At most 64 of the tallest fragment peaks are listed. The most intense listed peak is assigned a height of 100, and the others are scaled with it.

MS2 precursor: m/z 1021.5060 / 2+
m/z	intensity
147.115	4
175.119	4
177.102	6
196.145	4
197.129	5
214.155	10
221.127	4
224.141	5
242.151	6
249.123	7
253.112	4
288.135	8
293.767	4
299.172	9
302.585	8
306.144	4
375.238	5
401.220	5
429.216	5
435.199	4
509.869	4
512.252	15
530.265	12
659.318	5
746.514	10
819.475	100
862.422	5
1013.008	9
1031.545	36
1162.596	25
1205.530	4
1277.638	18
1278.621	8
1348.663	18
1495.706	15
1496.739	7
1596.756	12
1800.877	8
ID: QLGFTFADMPDPYALTVR (99%)
Mods: none | Precursor error: -0.2 ppm | Bonds covered: 11 of 17 | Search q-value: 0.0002 | Order not shown by the fragments: Q1-L2, P10-D11, P12-L15, T16-V17
Peak labels: 175.119 (y1) | 214.155 (a2) | 224.141 (b2-H2O) | 242.151 (b2) | 249.123 (internal-FT) | 288.135 (internal-GFT-H2O) | 299.172 (b3) | 306.144 (internal-GFT) | 375.238 (y3) | 429.216 (b4-NH3) | 530.265 (b5-NH3) | 819.475 (y7) | 862.422 (b8-H2O) | 1013.008 (precursor-NH3++) | 1031.545 (y9) | 1162.596 (y10) | 1205.530 (b11-H2O) | 1277.638 (y11) | 1348.663 (y12) | 1495.706 (y13) | 1596.756 (y14) | 1800.877 (y16)

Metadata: Species sampled: Toxoplasma gondii RH. Proteins were proteolysed with trypsin. The instrument was Q Exactive HF, and the fragmentation method was HCD.